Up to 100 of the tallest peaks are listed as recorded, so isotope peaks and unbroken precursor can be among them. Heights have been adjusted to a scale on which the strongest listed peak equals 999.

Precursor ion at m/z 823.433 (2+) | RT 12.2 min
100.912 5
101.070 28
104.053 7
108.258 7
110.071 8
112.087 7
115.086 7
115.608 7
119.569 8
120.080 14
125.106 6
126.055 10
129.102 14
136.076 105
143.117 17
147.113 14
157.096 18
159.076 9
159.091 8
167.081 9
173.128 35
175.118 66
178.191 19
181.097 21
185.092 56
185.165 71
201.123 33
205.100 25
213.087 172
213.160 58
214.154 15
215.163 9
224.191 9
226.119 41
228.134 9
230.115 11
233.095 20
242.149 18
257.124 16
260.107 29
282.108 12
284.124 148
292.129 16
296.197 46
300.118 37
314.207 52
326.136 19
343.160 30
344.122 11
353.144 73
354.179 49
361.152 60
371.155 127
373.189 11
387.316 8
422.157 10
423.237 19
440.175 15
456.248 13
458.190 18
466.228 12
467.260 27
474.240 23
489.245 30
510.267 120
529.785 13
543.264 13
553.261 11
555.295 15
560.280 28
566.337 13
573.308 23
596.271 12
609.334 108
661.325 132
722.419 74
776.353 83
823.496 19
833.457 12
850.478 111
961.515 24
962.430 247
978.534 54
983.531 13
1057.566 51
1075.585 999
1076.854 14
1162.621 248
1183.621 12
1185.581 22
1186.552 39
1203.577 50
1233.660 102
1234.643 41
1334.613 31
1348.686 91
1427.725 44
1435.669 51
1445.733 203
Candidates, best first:
#1 LSPDASPQQLVSTFR: 0.99
Formula: C72H116N20O24
Calculated mass: 1644.8471 Da
Backbone bonds with an ion: 12 of 14
Measured neutral mass: 1644.851 Da
Identified fragments: y9 (1075.585), y10 (1162.621), y13 (1445.733), int PD (213.087), int PDA (284.124), int SPDA (371.155), y4 (510.267), y7 (850.478), y5 (609.334), y11 (1233.660), y12 (1348.686), y6 (722.419), int LV-CO (185.165), y1 (175.118), int LV (213.160), int SP (185.092), y8 (978.534), int PQQ (354.179), y13-H2O (1427.725), int PQ (226.119), int SPD (300.118), a2 (173.128), b2 (201.123), immonium Q (101.070), int PQQL (467.260), y8-NH3 (961.515), y3 (423.237), int QL (242.149), int SP-CO (157.096), int QQ (257.124), int QL-CO (214.154), immonium F (120.080), y9-NH3(2+) (529.785), y7-NH3 (833.457), b5-H2O (466.228), int PDASPQ (596.271), int SPD-H2O (282.108), b6-H2O (553.261), int SP-H2O (167.081), int AS (159.076), immonium R-NH3 (112.087)

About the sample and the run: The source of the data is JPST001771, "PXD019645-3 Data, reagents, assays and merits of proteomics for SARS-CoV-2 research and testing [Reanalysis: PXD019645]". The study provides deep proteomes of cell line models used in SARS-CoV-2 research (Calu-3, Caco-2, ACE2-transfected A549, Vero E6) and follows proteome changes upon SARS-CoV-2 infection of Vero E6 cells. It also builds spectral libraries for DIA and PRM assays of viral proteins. Sample conditions: material: cells. Digest: trypsin. What were the spectra measured on? Orbitrap Fusion Lumos.